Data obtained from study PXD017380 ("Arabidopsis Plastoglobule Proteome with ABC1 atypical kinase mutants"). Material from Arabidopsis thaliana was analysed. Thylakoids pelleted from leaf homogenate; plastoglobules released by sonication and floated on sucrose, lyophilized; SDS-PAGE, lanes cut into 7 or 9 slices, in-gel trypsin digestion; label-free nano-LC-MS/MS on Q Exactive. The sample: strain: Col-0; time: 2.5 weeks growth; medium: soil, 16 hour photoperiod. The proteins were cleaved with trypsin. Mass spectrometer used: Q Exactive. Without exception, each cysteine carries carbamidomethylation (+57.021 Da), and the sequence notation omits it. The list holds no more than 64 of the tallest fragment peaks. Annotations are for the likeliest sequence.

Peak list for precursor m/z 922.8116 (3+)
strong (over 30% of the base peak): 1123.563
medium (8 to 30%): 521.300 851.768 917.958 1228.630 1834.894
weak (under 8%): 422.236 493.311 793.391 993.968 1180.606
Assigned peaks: b6 521.300 | y25 3+ 851.768 | y17 2+ 917.958 | y22 2+ 1123.563 | y24 2+ 1228.630 | y17 1834.894
Interpretation: VGGPPLPSGGLPGTDNSDQARDFSLALK
Conf.: tentative, 60%